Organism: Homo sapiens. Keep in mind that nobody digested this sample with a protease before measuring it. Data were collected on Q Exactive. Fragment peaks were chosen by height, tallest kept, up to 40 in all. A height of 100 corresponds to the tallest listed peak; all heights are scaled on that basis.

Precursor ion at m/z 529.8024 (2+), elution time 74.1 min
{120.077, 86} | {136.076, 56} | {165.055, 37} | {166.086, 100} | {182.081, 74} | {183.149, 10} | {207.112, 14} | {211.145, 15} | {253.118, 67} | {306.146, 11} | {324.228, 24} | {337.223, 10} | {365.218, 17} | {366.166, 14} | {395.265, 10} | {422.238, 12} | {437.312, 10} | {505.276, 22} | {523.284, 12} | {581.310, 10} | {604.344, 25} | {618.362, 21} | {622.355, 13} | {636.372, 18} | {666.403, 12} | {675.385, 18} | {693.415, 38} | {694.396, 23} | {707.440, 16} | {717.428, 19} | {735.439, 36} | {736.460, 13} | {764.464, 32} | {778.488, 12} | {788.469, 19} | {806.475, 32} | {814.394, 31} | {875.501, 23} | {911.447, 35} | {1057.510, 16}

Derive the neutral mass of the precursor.
Computed: 1057.590 Da. Method: (m/z − 1.00728) × 2.

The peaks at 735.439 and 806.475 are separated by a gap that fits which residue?
The gap amounts to 71.036; the matching residue is alanine (A) at residue mass 71.037.

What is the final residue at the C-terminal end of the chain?
Phenylalanine (F)

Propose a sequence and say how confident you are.
LPGPLGTVASF
Confidence: 0.99

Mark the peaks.
* 166.086 = y1
* 183.149 = a2
* 211.145 = b2
* 253.118 = y2
* 306.146 = y3-H2O
* 337.223 = a4
* 365.218 = b4
* 422.238 = int. PGPLG
* 523.284 = int. PGPLGT
* 618.362 = b7-H2O
* 636.372 = b7
* 707.440 = a8
* 717.428 = b8-H2O
* 735.439 = b8
* 788.469 = b9-H2O
* 806.475 = b9
* 875.501 = b10-H2O

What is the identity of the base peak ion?
Ion y1 is the peak at m/z 166.086: the last residue (F), charge 1+.

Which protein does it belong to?
Protein mono-ADP-ribosyltransferase PARP10 (PARP10, Q53GL7), residues 210 to 220.